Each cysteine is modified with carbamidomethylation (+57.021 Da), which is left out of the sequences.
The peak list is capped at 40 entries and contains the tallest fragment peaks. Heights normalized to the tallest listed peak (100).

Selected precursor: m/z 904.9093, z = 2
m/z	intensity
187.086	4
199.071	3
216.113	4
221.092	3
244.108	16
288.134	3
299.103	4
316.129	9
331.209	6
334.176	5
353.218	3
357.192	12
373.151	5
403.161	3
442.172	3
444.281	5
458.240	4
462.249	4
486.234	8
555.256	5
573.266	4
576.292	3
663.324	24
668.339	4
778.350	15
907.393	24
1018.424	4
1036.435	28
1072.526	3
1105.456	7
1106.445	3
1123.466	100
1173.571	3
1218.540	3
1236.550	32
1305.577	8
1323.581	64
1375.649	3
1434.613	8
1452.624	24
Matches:
- LGWESLSEEDSNMGVR | 99%
Modifications: none
Calculated monoisotopic mass: 1807.8047 Da
Backbone bonds with an ion: 11 of 15
Species: Chaetomium thermophilum
Observed mass: 1807.804 Da
Residues the ladder does not order: L1-W3, G14-R16
Fragment ions: int GW-CO (216.113), int GW (244.108), int WE-CO (288.134), int WE (316.129), y3 (331.209), b3 (357.192), int GWE (373.151), int WES (403.161), a4 (458.240), y4 (462.249), b4 (486.234), b5-H2O (555.256), b5 (573.266), y5 (576.292), y6 (663.324), b6-H2O (668.339), y7 (778.350), y8 (907.393), y9-H2O (1018.424), y9 (1036.435), y10-H2O (1105.456), y10-NH3 (1106.445), y10 (1123.466), y11-H2O (1218.540), y11 (1236.550), y12-H2O (1305.577), y12 (1323.581), y13-H2O (1434.613), y13 (1452.624)

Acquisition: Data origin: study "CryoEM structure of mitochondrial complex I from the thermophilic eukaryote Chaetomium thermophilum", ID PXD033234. The sample was sourced from Thermochaetoides thermophila. Recorded for this sample: material: purified mitochondrial complex I. The proteins were cleaved with trypsin. Fragmentation by HCD; spectra measured on Orbitrap Fusion Lumos.